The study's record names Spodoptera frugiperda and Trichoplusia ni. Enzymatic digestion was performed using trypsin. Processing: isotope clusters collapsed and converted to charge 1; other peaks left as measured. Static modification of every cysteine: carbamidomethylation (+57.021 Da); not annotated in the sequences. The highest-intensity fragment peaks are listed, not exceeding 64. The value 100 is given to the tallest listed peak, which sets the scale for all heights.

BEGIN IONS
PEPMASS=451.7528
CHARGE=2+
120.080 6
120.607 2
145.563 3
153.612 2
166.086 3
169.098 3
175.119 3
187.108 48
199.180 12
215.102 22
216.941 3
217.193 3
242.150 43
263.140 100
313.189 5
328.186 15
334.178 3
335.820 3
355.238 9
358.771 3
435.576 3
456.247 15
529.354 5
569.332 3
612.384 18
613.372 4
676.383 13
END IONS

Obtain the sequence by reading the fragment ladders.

The precursor appears at m/z 451.7528 with charge 2+; its neutral mass is 901.491 Da.

y series read C-terminus first; origin at water plus a proton (19.018):
y1 166.086: +147.068 = F
y2 263.140: +97.054 = P
y3 334.178: +71.038 = A
How far from the last y ion to MH+? 568.32 = a stretch of undetermined residues

Starting from a proton (1.007), the b series reads from the N-terminus:
b2 215.102: +214.095 = a gap that fits D + V (order open)
b3 328.186: +113.084 = L/I
b4 456.247: +128.061 = Q
b5 569.332: +113.085 = L/I
Between the last b ion and the whole peptide (MH+ - H2O): 315.16 = a stretch of undetermined residues

Partial sequence: [gap 214.095]LQLAPF. L is written for L/I.

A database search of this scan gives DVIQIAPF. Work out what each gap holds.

The gap of 214.095 is DV, calculated 214.095.
Peptide mass: 901.491 Da (calculated).

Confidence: 99%
Labelled peaks: {"imm. F": 120.080, "y(1)": 166.086, "internal AP": 169.098, "a(2)": 187.108, "b(2)": 215.102, "internal IQ": 242.150, "y(2)": 263.140, "internal QIA": 313.189, "b(3)": 328.186, "y(3)": 334.178, "internal IQI": 355.238, "b(4)": 456.247, "b(5)": 569.332}